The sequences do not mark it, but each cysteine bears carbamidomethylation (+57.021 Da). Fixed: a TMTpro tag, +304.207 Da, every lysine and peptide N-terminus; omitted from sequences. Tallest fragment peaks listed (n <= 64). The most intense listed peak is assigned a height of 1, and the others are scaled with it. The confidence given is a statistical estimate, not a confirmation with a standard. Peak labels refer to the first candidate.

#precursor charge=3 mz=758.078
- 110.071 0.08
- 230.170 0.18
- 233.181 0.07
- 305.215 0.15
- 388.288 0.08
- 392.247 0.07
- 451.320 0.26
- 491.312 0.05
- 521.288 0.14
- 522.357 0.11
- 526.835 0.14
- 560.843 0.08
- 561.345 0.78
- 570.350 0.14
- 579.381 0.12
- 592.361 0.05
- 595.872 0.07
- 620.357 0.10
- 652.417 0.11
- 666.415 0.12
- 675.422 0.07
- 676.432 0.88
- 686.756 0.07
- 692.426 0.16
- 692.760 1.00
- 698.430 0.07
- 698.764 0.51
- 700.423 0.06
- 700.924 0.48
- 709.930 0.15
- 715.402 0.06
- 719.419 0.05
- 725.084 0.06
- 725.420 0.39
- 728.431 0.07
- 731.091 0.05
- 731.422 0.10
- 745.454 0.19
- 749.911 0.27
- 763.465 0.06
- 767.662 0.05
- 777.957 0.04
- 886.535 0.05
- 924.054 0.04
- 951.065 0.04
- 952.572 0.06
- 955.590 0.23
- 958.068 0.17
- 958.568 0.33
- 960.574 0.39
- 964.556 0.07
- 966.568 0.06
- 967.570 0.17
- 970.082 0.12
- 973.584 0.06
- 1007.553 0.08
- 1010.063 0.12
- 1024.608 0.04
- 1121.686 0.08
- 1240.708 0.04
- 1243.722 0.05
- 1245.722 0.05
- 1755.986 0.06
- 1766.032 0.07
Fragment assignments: y1+ (451.320), y2+ (522.357), y3+ (579.381), y4+ (676.432), b1+ (392.247), b2+ (521.288), b3+ (620.357), b4++ (526.835), b7++ (715.402), y5-H3PO4+ (745.454), y7-H3PO4+ (955.590), b5-H3PO4+ (1121.686), b5-H3PO4++ (561.345), b7-H3PO4++ (666.415), b8-H3PO4++ (749.911), a3+ (592.361), precursor-H3PO4+++ (725.420), whole tag (305.215)
Best candidate: SEVKS[Phospho]PLS[Phospho]PGAK [confident, 99%]
Modified residues: phosphorylation on S5 and phosphorylation on S8; Monoisotopic mass: 2271.2099 Da; Explained intensity: 41%; Bond coverage: 9 of 11; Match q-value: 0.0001; From protein: Erythrocyte membrane protein band 4.1 like 4b (Epb41l4b, A2ALK6); Organism: Mus musculus

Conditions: The sample originates from Mus musculus. Sample details: material: whole brain; time: postnatal day 21; extract: phosphopeptide immunoaffinity enrichment. The proteins were cleaved with trypsin. MS/MS on Orbitrap Fusion, fragmentation by HCD.